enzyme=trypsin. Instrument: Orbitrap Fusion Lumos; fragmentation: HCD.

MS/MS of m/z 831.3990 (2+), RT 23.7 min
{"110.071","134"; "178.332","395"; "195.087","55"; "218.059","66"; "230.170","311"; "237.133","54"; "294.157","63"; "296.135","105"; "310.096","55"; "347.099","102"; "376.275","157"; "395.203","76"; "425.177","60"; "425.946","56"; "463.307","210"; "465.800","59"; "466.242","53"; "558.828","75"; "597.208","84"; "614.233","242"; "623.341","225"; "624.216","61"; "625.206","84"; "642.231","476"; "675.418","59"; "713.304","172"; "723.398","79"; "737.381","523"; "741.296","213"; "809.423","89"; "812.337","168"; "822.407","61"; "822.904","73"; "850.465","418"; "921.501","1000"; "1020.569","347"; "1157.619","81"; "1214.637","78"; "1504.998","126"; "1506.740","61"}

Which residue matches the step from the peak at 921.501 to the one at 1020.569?
That is a gap of 99.068, so it matches valine (V) (residue mass 99.068).

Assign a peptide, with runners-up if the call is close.
* C[Carbamidomethyl]GETGHVAINC[Carbamidomethyl]SK[TMT6plex] [confident]

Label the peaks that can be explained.
y1 +K[TMT6plex] = 376.275, y2 +S = 463.307, y3 +C[Carbamidomethyl] = 623.341, y4 +N = 737.381, y5 +I = 850.465, y6 +A = 921.501, y7 +V = 1020.569, y8 +H = 1157.619, y9 +G = 1214.637, b2 +C[Carbamidomethyl]G = 218.059, b3 +E = 347.099, b6 +TGH = 642.231, b7 +V = 741.296, b8 +A = 812.337, b6-18 = 624.216, a6 = 614.233, a7 = 713.304, internal-GH = 195.087, internal-HV = 237.133, internal-GHV = 294.157, internal-TGH = 296.135, internal-TGHV = 395.203, internal-ETGH = 425.177, H immonium = 110.071, intact tag = 230.170

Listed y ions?
y1, y2, y3, y4, y5, y6, y7, y8 and y9.

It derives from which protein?
CCHC-type zinc finger nucleic acid binding protein (CNBP, P62633), residues 140 to 152.

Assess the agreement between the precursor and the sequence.
We calculate m/z 831.4005, so the error is -1.8 ppm.